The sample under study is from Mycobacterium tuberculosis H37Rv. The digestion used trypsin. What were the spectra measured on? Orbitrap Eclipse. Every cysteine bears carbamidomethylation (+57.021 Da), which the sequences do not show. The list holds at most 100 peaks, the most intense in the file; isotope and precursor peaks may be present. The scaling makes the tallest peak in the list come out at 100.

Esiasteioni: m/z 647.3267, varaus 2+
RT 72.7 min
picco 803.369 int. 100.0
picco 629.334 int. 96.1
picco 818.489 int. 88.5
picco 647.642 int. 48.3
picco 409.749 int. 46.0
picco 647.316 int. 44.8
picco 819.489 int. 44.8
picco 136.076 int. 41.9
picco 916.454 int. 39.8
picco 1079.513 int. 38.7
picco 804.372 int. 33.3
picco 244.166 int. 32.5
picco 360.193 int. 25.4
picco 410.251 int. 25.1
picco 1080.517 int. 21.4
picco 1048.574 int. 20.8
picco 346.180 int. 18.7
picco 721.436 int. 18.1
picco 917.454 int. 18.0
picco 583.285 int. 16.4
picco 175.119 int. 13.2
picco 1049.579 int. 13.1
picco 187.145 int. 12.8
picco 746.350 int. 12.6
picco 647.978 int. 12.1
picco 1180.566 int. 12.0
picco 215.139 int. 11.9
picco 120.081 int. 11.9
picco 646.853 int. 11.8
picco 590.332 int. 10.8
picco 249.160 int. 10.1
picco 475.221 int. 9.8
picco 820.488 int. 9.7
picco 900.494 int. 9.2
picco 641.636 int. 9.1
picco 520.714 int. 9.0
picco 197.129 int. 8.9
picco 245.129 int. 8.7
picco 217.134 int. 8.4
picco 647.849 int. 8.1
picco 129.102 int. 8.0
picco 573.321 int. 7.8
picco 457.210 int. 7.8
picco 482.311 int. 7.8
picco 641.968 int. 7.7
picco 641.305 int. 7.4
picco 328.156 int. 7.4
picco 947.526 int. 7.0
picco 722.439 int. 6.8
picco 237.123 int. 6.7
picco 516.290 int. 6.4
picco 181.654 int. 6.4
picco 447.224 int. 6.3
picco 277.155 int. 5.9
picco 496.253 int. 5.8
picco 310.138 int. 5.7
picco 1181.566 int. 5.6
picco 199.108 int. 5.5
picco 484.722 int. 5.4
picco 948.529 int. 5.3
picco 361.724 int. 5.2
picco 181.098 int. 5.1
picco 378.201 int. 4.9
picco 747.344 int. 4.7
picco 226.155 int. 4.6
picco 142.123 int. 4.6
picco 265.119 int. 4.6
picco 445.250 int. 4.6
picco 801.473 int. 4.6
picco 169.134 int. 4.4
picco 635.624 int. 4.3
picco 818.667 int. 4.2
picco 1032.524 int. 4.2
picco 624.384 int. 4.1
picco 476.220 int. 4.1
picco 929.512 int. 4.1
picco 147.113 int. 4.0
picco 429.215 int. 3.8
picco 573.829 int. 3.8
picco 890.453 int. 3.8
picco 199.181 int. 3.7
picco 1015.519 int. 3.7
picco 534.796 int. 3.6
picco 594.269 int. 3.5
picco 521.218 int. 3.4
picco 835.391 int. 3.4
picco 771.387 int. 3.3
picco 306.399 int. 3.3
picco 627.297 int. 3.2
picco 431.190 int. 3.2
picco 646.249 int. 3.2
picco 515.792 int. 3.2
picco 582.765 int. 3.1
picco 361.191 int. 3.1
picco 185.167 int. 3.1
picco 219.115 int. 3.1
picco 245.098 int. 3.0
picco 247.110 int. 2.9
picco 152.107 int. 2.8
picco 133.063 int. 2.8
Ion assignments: {"175.119": "y1 +R", "496.253": "y4 +YGT", "583.285": "y5 +S", "746.350": "y6 +Y", "803.369": "y7 +G", "916.454": "y8 +L", "1079.513": "y9 +Y", "1180.566": "y10 +T", "215.139": "b2 +LT", "378.201": "b3 +Y", "197.129": "b2-H2O", "360.193": "b3-H2O", "187.145": "a2", "136.076": "imm. Y", "804.372": "y7 isotope", "917.454": "y8 isotope", "1080.517": "y9 isotope", "1181.566": "y10 isotope"}
Suggested sequence: LTYLGYSYGTR
Confidence: 99%
Formula: C60H88N14O18
Protein match: Serine protease Hip1 (hip1, P9WHR3)
Protein positions: 222-232
Measured neutral mass: 1292.639 Da
Probable co-eluting peptide: FPTEPPAAPLPR, charge 2, m/z 646.85; its peaks: b2 245.129, b4 475.221, y4 482.311, y6 624.384, y7 721.436, y8 818.489, y9 947.526, y10 1048.574